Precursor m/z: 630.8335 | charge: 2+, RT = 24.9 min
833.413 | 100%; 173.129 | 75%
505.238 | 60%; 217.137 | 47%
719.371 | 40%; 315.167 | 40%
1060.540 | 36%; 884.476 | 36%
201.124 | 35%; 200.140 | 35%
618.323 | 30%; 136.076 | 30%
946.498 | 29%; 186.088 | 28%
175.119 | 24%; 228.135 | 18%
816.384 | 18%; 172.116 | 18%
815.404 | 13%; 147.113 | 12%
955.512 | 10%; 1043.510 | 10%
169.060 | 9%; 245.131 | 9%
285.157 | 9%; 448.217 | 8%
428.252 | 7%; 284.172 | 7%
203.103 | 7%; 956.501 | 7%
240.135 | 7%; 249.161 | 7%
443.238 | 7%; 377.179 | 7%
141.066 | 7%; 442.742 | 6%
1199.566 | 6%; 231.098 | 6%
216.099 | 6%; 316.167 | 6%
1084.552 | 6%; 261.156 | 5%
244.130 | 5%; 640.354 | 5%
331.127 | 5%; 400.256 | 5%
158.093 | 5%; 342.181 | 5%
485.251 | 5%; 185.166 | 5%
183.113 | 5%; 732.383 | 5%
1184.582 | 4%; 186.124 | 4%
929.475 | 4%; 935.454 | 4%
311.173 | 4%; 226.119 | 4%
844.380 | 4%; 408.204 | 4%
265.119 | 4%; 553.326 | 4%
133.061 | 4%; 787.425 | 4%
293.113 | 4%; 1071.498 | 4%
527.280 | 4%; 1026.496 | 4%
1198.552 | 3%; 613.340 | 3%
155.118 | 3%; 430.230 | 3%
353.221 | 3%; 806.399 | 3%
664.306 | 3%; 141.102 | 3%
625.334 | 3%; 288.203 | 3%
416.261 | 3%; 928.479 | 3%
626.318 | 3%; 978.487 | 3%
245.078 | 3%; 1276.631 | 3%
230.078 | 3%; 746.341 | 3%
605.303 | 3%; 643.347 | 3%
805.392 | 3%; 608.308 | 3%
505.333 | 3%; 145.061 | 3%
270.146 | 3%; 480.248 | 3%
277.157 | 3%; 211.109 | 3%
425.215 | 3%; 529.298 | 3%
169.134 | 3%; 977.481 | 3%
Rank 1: SLNINTIGASDR
How sure: near certain, 99%
Close rivals: none
Chemical formula: C51H89N17O20 | Calculated monoisotopic mass: 1259.6470 Da | Error: +4.3 ppm | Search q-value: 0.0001 | Precursor neutral mass: 1259.652 Da | Residues whose order the peaks leave open: S1-L2, S10-D11
Fragment ions:
- 833.413: y8
- 173.129: a2
- 505.238: y5
- 719.371: y7
- 315.167: b3
- 1060.540: y10
- 201.124: b2
- 200.140: int LN-CO
- 618.323: y6
- 946.498: y9
- 175.119: y1
- 228.135: int LN
- 816.384: y8-NH3
- 815.404: y8-H2O
- 1043.510: y10-NH3
- 448.217: y4
- 428.252: b4
- 377.179: y3
- 216.099: int NT
- 331.127: int GASD
- 400.256: a4
- 158.093: y1-NH3
- 342.181: int NIN
- 183.113: b2-H2O
- 929.475: y9-NH3
- 408.204: y8-H2O 2+
- 625.334: b6-H2O
- 928.479: y9-H2O
- 626.318: b6-NH3
- 643.347: b6

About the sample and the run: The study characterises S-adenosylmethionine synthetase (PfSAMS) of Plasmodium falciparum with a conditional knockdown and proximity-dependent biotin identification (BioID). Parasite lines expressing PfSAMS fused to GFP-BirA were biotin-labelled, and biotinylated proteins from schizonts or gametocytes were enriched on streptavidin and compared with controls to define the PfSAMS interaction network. Experimental condition: organism: Plasmodium falciparum; strain: NF54; extract: streptavidin pull-down of biotinylated proteins; method: nanoLC-MS/MS Orbitrap Exploris 480 DDA positive mode. Enzyme: trypsin. Fragmentation was done with HCD.